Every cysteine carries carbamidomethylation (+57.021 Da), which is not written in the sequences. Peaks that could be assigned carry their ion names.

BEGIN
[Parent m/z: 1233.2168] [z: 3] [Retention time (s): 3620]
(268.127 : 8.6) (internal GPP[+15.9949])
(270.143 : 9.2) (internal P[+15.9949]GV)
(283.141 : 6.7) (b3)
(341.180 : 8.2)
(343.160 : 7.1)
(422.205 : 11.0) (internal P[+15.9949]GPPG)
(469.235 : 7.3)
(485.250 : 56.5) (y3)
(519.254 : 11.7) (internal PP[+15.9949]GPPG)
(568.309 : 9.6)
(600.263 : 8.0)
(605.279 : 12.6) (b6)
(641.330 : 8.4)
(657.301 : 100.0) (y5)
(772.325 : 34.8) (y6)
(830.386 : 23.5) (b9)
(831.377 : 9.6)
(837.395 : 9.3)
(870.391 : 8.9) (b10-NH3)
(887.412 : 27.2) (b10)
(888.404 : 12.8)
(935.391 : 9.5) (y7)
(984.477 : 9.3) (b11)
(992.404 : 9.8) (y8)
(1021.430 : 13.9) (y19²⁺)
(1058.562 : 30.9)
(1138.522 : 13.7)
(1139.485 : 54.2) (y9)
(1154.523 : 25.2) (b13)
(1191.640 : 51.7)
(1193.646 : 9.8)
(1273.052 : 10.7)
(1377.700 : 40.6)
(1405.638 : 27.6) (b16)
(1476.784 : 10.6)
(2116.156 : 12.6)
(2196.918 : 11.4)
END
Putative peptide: GPQGHQGPAGPP[+15.9949]GPPGPPGPP[+15.9949]GVSGGGYDFGYDGDFYR
Conf.: very low, 20%
Lower-ranked matches: GPQGHQGPAGPPGPP[+15.9949]GPPGPP[+15.9949]GVSGGGYDFGYDGDFYR (very low, 10%)
The peaks do not settle the modification site.
Measured neutral mass: 3696.629 Da

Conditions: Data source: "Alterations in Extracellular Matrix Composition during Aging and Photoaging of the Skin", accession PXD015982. The origin of the sample is Homo sapiens. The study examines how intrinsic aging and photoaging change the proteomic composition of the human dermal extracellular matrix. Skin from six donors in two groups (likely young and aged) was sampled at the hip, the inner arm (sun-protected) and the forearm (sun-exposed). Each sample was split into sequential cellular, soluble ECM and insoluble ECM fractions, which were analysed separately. Sample details: material: skin, inner arm (sun-protected); extract: insoluble ECM fraction (CNBr digest). The proteins had been digested by trypsin. Instrument | LTQ Orbitrap Velos.